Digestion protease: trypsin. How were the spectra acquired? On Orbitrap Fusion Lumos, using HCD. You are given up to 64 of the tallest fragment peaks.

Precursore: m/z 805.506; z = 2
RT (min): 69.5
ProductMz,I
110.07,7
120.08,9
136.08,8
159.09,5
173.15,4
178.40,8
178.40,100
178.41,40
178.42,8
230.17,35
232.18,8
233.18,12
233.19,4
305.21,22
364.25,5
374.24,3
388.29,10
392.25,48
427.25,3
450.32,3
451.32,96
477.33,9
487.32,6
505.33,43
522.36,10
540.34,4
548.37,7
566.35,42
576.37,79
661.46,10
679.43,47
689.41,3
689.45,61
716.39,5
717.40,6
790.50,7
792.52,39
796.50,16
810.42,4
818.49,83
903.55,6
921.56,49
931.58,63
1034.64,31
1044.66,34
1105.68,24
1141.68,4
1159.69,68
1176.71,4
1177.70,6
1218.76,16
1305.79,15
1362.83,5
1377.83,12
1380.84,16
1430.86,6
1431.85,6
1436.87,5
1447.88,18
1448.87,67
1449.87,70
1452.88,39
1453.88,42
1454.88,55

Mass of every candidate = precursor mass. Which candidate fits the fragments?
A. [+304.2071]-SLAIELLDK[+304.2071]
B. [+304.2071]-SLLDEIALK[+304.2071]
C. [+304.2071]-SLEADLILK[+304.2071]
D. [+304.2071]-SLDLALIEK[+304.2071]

[+304.2071]-SLAIELLDK[+304.2071] (A). The b and y ion matches total 16 for A, 6 for B, 6 for C and 6 for D.

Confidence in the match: very strong, 99%
Fragment assignments: {"305.21": "whole tag", "364.25": "a1", "392.25": "b1", "427.25": "int LAIE", "451.32": "y1", "477.33": "a2", "487.32": "b2-H2O", "505.33": "b2", "548.37": "a3", "566.35": "y2", "576.37": "b3", "661.46": "a4", "679.43": "y3", "689.45": "b4", "790.50": "a5", "792.52": "y4", "796.50": "precursor-H2O 2+", "818.49": "b5", "903.55": "y5-H2O", "921.56": "y5", "931.58": "b6", "1034.64": "y6", "1044.66": "b7", "1105.68": "y7", "1141.68": "b8-H2O", "1159.69": "b8", "1218.76": "y8"}